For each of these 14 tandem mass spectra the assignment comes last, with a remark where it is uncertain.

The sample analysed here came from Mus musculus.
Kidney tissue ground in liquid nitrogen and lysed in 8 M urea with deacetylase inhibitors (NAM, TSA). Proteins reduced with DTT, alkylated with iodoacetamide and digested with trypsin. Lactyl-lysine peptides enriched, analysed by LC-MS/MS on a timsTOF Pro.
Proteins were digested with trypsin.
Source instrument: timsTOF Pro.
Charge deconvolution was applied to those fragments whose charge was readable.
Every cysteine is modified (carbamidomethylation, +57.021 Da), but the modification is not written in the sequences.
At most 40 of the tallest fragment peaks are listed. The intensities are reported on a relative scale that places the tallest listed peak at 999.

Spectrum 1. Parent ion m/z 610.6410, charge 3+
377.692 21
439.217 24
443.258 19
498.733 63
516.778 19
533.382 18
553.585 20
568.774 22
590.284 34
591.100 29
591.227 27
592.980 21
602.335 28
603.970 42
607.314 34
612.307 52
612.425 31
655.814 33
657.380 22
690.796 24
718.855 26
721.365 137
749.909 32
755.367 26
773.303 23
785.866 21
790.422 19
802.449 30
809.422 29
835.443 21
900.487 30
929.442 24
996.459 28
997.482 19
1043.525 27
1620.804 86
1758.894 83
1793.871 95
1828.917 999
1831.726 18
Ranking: {"DDTHK(+86.04)VDVINFAQNK": 0.30, "another sequence or form": 0.70}
Peak identities: y6 = 721.365, b8²⁺ = 498.733, b10²⁺ = 612.307, y5 = 607.314, y5-NH3 = 590.284, y12²⁺ = 749.909, b8 = 996.459

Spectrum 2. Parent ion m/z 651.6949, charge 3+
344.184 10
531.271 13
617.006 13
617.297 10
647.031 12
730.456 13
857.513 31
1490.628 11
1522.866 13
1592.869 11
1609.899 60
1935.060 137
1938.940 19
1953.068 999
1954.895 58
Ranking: {"EK(+86.04)SISHQTVQQLVLEK": 0.40, "another sequence or form": 0.60}
Peak identities: precursor = 1953.068, y14 = 1609.899, y7 = 857.513, y13 = 1522.866, y14-NH3 = 1592.869, b2 = 344.184

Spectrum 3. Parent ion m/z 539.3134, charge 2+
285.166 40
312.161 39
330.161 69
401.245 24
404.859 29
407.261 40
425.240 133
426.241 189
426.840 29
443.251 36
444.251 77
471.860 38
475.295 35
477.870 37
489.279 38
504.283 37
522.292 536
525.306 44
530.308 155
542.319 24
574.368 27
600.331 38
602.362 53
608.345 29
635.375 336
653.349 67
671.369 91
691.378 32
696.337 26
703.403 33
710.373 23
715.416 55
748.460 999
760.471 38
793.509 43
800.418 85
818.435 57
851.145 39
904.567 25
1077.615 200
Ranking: {"EK(+72.02)LLDFIK": 0.90}
From protein: Protein disulfide-isomerase (P4hb, P09103)
Position in protein: 225-232
Peak identities: y6 = 748.460, y4 = 522.292, y5 = 635.375, precursor = 1077.615, precursor-H2O²⁺ = 530.308, b3-H2O = 425.240, b5 = 671.369, b6-H2O = 800.418, b2 = 330.161, b5-H2O = 653.349, b6 = 818.435, y3 = 407.261, b2-H2O = 312.161, y4-H2O = 504.283, b3 = 443.251, internal K(+72.02)LLD = 542.319

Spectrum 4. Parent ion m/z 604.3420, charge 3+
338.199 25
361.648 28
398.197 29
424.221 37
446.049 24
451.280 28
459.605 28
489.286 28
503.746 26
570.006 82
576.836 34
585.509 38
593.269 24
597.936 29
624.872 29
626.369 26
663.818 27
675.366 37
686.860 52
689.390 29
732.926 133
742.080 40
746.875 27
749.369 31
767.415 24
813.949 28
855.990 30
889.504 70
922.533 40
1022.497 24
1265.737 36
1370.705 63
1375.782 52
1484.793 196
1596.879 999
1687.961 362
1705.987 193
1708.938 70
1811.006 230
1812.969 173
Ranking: no peptide assigned

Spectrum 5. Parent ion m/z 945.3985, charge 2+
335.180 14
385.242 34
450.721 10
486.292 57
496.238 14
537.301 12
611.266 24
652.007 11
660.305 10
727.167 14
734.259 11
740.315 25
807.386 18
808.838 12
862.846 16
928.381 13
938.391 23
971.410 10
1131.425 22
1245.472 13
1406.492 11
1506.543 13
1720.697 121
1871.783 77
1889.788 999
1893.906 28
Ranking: {"GIK(+86.04)TCNCETEDYGEK": 0.40, "another sequence or form": 0.60}
Peak identities: precursor = 1889.788, b4 = 486.292, b3 = 385.242, y6 = 740.315, y5 = 611.266, y4 = 496.238

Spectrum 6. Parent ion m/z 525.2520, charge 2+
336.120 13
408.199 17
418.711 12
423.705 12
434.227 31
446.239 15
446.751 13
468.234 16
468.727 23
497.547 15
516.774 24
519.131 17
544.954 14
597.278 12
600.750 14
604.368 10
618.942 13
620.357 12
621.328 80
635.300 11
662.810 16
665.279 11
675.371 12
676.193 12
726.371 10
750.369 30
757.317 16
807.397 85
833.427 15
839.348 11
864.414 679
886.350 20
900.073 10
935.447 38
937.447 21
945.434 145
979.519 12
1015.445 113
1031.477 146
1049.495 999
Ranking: {"NAGGEK(+86.04)MEK": 0.70, "NAGGEKMEK(+86.04)": 0.20, "another sequence or form": 0.10}
From protein: Monocarboxylate transporter 10 (Slc16a10, Q3U9N9)
Position in protein: 480-488
Peak identities for the leading candidate: precursor = 1049.495, y7 = 864.414, y6 = 807.397, y4 = 621.328, y8 = 935.447, y5 = 750.369, b8-NH3 = 886.350, b7-NH3 = 757.317, y8²⁺ = 468.234, y7-H2O²⁺ = 423.705

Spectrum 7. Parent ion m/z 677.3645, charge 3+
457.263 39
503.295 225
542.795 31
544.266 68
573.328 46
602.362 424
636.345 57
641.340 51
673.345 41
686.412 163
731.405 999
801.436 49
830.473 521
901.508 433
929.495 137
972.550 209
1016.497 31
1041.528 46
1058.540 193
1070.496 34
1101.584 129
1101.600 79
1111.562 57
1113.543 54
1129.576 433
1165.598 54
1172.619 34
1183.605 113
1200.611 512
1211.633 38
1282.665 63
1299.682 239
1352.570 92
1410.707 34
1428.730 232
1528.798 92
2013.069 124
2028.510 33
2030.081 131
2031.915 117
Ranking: {"TKK(+86.04)EIDQEAAVEVSQLR": 0.50, "TK(+86.04)KEIDQEAAVEVSQLR": 0.40}
From protein: Cytochrome b-c1 complex subunit Rieske, mitochondrial (Uqcrfs1, Q9CR68)
Position in protein: 180-196
Peak identities for the leading candidate: y6 = 731.405, y7 = 830.473, b10 = 1200.611, b9 = 1129.576, y8 = 901.508, y5 = 602.362, b11 = 1299.682, b12 = 1428.730, y4 = 503.295, y9 = 972.550, b8 = 1058.540, b5 = 686.412, b7 = 929.495, precursor = 2030.081, y10 = 1101.584, b11-NH3 = 1282.665, b9-H2O = 1111.562, b11-H2O²⁺ = 641.340, b6 = 801.436, b4 = 573.328, internal K(+86.04)EI = 457.263, y11-H2O = 1211.633, b12-H2O = 1410.707, a10 = 1172.619

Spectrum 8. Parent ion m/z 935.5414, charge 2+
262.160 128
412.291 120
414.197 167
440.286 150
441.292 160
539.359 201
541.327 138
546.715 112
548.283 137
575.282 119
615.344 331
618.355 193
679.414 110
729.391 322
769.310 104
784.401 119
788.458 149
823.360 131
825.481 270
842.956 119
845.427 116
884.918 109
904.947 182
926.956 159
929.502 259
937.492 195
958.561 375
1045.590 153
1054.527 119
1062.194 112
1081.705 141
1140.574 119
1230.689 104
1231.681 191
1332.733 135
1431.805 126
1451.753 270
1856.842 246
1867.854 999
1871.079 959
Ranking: {"GLVAVVTGGASGLGLATAK(+72.02)R": 0.40, "another sequence or form": 0.60}
Peak identities: y9 = 958.561, b10 = 825.481, b6 = 539.359, y5 = 618.355, y10 = 1045.590, b5 = 440.286, y7 = 788.458, a5 = 412.291, b8-H2O = 679.414, y13 = 1230.689

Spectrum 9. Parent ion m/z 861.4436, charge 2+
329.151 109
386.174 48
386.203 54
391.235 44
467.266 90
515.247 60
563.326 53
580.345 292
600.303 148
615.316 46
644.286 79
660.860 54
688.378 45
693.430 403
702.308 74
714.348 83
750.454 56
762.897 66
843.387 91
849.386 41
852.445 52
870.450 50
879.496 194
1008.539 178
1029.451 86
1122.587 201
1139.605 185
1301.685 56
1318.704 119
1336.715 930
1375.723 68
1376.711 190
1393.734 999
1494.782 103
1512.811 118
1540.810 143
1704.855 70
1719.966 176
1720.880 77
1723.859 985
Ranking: {"LPANALLGEENK(+86.04)GFY": 0.90}
From protein: Long-chain specific acyl-CoA dehydrogenase, mitochondrial (Acadl, P51174)
Position in protein: 268-282
Peak identities: b13 = 1393.734, b12 = 1336.715, b7 = 693.430, b6 = 580.345, b11 = 1122.587, b9 = 879.496, b13-NH3 = 1376.711, b10 = 1008.539, y4 = 600.303, b14 = 1540.810, b12-H2O = 1318.704, a14 = 1512.811, y2 = 329.151, y6 = 843.387, b5 = 467.266, y8 = 1029.451, y5 = 714.348, b13-H2O = 1375.723, internal ENK(+86.04)G = 515.247, b8 = 750.454, internal NK(+86.04)G = 386.203, b6-NH3 = 563.326, precursor-H2O²⁺ = 852.445, y3 = 386.174

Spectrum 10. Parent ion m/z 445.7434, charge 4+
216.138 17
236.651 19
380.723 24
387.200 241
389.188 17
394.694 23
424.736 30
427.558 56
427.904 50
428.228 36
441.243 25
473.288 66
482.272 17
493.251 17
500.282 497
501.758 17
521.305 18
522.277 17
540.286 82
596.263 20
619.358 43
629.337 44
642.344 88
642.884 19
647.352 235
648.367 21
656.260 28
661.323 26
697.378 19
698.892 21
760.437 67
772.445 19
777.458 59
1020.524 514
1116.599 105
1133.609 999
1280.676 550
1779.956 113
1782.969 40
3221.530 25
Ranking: {"RTELFLK(+86.04)EHDHLR": 0.35, "another sequence or form": 0.65}
Peak identities: y8 = 1133.609, y9 = 1280.676, y7 = 1020.524, b4 = 500.282, b3 = 387.200, b5 = 647.352, precursor = 1779.956, y8-NH3 = 1116.599, y4 = 540.286, b6 = 760.437, y9³⁺ = 427.558, b5-H2O = 629.337, a5 = 619.358, precursor-H2O⁴⁺ = 441.243, b6²⁺ = 380.723, y6-H2O²⁺ = 394.694, y10²⁺ = 697.378, y4-H2O = 522.277, y7-H2O²⁺ = 501.758, b4-H2O = 482.272

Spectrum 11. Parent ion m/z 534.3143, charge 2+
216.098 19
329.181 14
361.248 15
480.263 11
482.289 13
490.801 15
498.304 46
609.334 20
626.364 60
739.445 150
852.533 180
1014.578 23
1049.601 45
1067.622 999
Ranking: {"SQLIQHK(+86.04)K": 0.90}
From protein: Mucin-1 (Muc1, Q02496)
Position in protein: 495-502
Peak identities: precursor = 1067.622, y6 = 852.533, y5 = 739.445, y4 = 626.364, y3 = 498.304, y4-NH3 = 609.334, b2 = 216.098, y2 = 361.248, y7²⁺ = 490.801, b3 = 329.181, y7-NH3²⁺ = 482.289

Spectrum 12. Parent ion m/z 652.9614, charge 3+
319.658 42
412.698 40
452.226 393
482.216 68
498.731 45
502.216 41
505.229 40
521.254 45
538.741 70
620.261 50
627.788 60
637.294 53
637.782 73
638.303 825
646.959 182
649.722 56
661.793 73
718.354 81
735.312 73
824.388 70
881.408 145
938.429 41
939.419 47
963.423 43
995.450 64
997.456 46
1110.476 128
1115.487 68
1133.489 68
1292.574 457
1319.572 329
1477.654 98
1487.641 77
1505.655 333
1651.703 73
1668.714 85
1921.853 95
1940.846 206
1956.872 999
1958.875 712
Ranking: {"KQCSK(+86.04)EDGGGWWYNR": 0.65, "K(+86.04)QCSKEDGGGWWYNR": 0.25}
From protein: Fibrinogen beta chain (Fgb, Q8K0E8)
Position in protein: 412-426
Peak identities for the leading candidate: precursor = 1956.872, y4 = 638.303, y3 = 452.226, b12 = 1505.655, b11 = 1319.572, precursor-H2O³⁺ = 646.959, y6 = 881.408, y9 = 1110.476, a12 = 1477.654, b13 = 1668.714, b5 = 718.354, b12-H2O = 1487.641, b13-NH3 = 1651.703, y5 = 824.388, b9²⁺ = 538.741, b10 = 1133.489, b10-H2O = 1115.487, y8 = 995.450, y10²⁺ = 620.261, y4²⁺ = 319.658, y7 = 938.429, y5²⁺ = 412.698

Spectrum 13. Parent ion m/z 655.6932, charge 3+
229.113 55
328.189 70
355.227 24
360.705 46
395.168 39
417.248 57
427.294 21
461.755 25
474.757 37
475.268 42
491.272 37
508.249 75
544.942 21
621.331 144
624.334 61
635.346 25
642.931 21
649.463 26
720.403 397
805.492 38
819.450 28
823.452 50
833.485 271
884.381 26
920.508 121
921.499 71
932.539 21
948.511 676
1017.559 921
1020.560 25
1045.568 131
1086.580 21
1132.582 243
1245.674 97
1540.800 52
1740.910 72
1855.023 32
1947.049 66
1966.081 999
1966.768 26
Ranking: {"HEQILVLDPPSDLK(+86.04)FK": 0.90}
From protein: Vesicle-associated membrane protein-associated protein A (Vapa, Q9WV55)
Position in protein: 11-26
Peak identities: y8 = 1017.559, b8 = 948.511, b6 = 720.403, b7 = 833.485, y9 = 1132.582, b5 = 621.331, b9 = 1045.568, y7 = 920.508, y10 = 1245.674, b4 = 508.249, b7²⁺ = 417.248, y6 = 823.452, b6²⁺ = 360.705, b3 = 395.168, a7 = 805.492, b8²⁺ = 474.757

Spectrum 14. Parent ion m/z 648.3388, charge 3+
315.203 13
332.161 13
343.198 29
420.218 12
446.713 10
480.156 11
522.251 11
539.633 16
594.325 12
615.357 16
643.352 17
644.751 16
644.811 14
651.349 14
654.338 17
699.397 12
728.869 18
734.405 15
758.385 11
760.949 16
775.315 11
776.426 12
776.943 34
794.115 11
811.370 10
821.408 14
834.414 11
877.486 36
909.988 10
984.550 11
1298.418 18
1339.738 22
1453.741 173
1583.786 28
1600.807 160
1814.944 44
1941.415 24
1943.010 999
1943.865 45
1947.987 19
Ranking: {"AGK(+86.04)FPSLLTHNENMVAK": 0.40, "another sequence or form": 0.60}
Peak identities: precursor = 1943.010, y13 = 1453.741, y14 = 1600.807, y15 = 1814.944, b3 = 343.198, y14-NH3 = 1583.786, internal FPS = 332.161, a3 = 315.203, b9-NH3 = 984.550, y9²⁺ = 522.251